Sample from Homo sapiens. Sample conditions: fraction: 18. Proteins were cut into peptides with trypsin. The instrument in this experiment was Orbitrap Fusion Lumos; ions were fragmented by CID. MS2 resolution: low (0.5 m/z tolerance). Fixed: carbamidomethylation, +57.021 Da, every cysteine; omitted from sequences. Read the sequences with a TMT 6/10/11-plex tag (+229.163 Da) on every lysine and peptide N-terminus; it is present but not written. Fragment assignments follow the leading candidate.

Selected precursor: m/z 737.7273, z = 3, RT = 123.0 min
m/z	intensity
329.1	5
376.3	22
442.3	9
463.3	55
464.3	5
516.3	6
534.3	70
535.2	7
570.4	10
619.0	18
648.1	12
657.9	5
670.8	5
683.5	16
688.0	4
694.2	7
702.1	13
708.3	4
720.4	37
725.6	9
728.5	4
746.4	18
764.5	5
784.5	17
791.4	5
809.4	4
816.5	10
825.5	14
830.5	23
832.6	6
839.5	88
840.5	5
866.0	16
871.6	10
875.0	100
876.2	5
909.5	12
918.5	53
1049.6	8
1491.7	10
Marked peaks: 376.3 -> y1 +K; 463.3 -> y2 +S; 534.3 -> y3 +A; 720.4 -> y4 +W; 791.4 -> y5 +A; 670.8 -> y9^2; 329.1 -> b1 +V; 442.3 -> b2 +L; 570.4 -> b3 +Q; 683.5 -> b4 +L; 784.5 -> b5 +T; 871.6 -> b6 +S; 1491.7 -> b11; 746.4 -> b11^2; 839.5 -> b12^2 +W; 875.0 -> b13^2 +A; 918.5 -> b14^2 +S; 516.3 -> y3-H2O; 702.1 -> b10-H2O^2; 830.5 -> b12-H2O^2; 866.0 -> b13-H2O^2; 909.5 -> b14-H2O^2; 464.3 -> y2 iso1; 535.2 -> y3 iso1
Peptide: VLQLTSW[Trp->Kynurenin]DEDAWASK
How sure: high, 85%
Alternatives: another sequence or form - very low, 15%
Calculated monoisotopic mass: 2210.1625 Da; Precursor error: -1.1 ppm; Backbone bonds with an ion: 11 of 14; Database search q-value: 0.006; Species: Homo sapiens; Order taken from the database: W7-D10